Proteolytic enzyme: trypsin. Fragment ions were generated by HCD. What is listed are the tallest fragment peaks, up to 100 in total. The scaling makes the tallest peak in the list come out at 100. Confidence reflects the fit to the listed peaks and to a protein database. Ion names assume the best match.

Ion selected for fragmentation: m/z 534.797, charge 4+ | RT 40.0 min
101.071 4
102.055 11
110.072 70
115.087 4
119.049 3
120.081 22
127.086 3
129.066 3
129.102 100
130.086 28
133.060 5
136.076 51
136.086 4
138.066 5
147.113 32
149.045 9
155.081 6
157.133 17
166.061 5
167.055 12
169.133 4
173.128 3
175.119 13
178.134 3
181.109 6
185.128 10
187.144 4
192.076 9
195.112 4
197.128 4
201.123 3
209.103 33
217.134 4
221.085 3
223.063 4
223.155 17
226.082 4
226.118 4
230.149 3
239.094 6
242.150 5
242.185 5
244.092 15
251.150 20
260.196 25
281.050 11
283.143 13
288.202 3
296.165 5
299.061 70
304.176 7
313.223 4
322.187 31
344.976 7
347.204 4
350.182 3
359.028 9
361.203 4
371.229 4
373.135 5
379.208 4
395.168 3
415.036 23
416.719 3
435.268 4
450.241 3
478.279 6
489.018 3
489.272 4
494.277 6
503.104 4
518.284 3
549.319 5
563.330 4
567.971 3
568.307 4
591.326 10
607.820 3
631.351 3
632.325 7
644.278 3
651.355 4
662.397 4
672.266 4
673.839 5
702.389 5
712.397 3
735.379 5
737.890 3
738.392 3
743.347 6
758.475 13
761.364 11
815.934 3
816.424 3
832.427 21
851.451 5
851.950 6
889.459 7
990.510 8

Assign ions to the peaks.
y1-H2O (129.102) | immonium H (110.072) | y1 (147.113) | b3 (322.187) | y1-NH3 (130.086) | y2 (260.196) | a2 (157.133) | y6 (761.364) | immonium E (102.055) | b2 (185.128) | y8 (990.510) | b3-H2O (304.176) | y5 (632.325) | y7 (889.459) | y15++ isotope (851.950) | y2-H2O (242.185) | y15++ (851.451) | ENE internal (373.135) | y11++ (673.839) | LAG internal (242.150) | immonium Q (101.071) | y15+++ isotope (568.307) | b6 (563.330) | y3-H2O (371.229) | y17+++ (651.355) | HLAG internal (379.208) | b4 (435.268) | b7 (662.397) | y15+++ (567.971) | y4 (518.284) | y12++ isotope (738.392) | y10-NH3++ (607.820) | y12++ (737.890) | y14++ (815.934)

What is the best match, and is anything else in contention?
#1 IAHLAGVKDQLTKENEELK 0.99